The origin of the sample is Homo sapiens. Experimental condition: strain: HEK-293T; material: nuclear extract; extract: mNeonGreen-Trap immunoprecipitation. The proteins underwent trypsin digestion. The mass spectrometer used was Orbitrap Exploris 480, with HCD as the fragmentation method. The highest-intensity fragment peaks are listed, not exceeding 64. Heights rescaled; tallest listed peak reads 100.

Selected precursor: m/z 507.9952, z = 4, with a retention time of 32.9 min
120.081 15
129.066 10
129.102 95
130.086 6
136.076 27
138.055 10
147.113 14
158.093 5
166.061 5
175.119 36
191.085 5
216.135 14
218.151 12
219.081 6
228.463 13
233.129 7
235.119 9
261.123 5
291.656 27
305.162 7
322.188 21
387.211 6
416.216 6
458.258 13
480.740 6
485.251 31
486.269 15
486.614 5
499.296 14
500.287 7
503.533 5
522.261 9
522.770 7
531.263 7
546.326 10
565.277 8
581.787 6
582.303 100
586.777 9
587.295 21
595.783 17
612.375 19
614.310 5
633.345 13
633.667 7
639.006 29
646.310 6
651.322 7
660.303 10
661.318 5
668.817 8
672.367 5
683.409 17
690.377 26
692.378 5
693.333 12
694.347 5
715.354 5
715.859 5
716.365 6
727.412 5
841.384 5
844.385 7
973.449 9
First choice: MSKPHLHETEEQPYFR (very strong)
Monoisotopic mass: 2027.9523 Da
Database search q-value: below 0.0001
Precursor neutral mass: 2027.952 Da
Order taken from the database: M1-S2, K3-H7
Peak assignments: 175.119 = y1 +R, 322.188 = y2 +F, 485.251 = y3 +Y, 582.303 = y4 +P, 291.656 = y4 2+, 219.081 = b2 +MS, 416.216 = b7 2+, 480.740 = b8 2+ +E, 531.263 = b9 2+ +T, 595.783 = b10 2+ +E, 660.303 = b11 2+ +E, 158.093 = y1-NH3, 305.162 = y2-NH3, 565.277 = y4-NH3, 693.333 = y5-NH3, 522.261 = b9-H2O 2+, 586.777 = b10-H2O 2+, 191.085 = a2, 216.135 = int. SK, 233.129 = int. PY-CO, 235.119 = int. PH, 261.123 = int. PY, 614.310 = int. PHLHE, 715.354 = int. PHLHET, 120.081 = imm F, 136.076 = imm Y